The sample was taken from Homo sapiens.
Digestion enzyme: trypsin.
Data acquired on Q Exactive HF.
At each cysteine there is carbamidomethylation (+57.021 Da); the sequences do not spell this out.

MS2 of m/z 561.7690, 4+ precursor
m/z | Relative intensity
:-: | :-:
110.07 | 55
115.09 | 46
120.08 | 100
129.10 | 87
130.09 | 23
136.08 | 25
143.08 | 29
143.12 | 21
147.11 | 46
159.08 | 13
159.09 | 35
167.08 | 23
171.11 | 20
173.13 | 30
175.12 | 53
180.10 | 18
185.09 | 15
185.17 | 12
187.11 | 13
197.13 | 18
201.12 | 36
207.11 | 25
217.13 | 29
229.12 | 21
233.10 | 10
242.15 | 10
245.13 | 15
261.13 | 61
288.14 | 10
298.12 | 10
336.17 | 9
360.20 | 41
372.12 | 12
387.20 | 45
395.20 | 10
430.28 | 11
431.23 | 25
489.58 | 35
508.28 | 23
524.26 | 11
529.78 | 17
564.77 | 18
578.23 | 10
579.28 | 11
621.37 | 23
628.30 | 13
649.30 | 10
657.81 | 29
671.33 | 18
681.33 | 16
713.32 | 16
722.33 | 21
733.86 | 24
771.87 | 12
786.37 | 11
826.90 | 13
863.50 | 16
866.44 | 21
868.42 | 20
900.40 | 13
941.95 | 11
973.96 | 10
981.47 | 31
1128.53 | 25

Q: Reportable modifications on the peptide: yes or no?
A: Yes, record oxidation on M5.

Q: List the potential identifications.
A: {"LSPFM(ox)ADIRDAPQDFHPDR": 0.99}

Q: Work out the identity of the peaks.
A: 110.07 is immonium H, 120.08 is immonium F, 173.13 is a2, 175.12 is y1, 201.12 is b2, 336.17 is y5²⁺, 387.20 is y3, 489.58 is y12³⁺, 524.26 is y4, 578.23 is int(PFM(ox)AD), 671.33 is y5, 722.33 is int(PQDFHP), 733.86 is y12²⁺, 826.90 is y14²⁺, 941.95 is y16-CH4SO²⁺, 973.96 is y16²⁺